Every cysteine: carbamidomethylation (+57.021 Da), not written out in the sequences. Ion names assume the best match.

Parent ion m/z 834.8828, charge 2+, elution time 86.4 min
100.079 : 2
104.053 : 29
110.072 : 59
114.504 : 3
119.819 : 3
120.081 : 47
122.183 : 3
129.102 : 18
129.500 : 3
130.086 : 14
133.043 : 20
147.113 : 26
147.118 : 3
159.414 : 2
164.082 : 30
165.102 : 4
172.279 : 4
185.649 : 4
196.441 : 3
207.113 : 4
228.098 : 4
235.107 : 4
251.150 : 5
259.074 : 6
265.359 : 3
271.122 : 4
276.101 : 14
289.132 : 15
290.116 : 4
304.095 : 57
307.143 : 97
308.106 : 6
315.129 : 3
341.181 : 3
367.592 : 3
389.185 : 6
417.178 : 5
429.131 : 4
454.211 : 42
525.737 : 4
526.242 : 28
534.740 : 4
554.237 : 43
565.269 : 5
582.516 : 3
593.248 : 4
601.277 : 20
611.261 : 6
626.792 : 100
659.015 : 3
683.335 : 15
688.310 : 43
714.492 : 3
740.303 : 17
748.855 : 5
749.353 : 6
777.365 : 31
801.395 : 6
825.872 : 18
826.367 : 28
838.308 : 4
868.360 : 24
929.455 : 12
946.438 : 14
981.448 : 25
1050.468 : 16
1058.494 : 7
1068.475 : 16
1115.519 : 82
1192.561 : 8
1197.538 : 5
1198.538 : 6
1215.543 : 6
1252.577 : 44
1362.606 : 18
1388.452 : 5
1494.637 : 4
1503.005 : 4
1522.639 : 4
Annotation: y1 (147.113), y2 (307.143), y3 (454.211), y4 (601.277), y5 (688.310), y6 (801.395), y7 (929.455), y8 (1058.494), y9 (1115.519), y10 (1252.577), y10 2+ (626.792), y11 2+ (683.335), y12 2+ (748.855), y13 2+ (777.365), b3 (304.095), b4 (417.178), b5 (554.237), b6 (611.261), b7 (740.303), b8 (868.360), b9 (981.448), b10 (1068.475), b10 2+ (534.740), b11 (1215.543), b12 (1362.606), b13 (1522.639), y1-H2O (129.102), y1-NH3 (130.086), y2-H2O (289.132), y2-NH3 (290.116), b6-H2O (593.248), b10-H2O (1050.468), b10-H2O 2+ (525.737), b11-H2O (1197.538), a3 (276.101), a4 (389.185), a5 (526.242), prec-H2O 2+ (825.872), prec-NH3 2+ (826.367), SF-CO internal (207.113), SF internal (235.107), LH internal (251.150), FC internal (308.106), GEQ internal (315.129), immonium M (104.053), immonium H (110.072), immonium F (120.081), immonium C(cam) (133.043), y12 2+ M+1 (749.353), b11-H2O M+1 (1198.538)
Putative peptide: N[Deamidated]GMLHGEQISFFCK
How sure: 0.99
Next best: n/a
Monoisotopic mass: 1667.7436 Da
Error: +4.5 ppm
Matched intensity: 89%
Bond coverage: 13 of 13
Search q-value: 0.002
Taxon: Equus caballus
Measured neutral mass: 1667.751 Da

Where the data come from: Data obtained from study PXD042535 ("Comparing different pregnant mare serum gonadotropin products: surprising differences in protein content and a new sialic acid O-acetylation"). The sample is from Equus caballus. Sample details: material: pregnant mare serum gonadotropin product; product: company D. Peptides were generated by digestion with trypsin. Run on Q Exactive.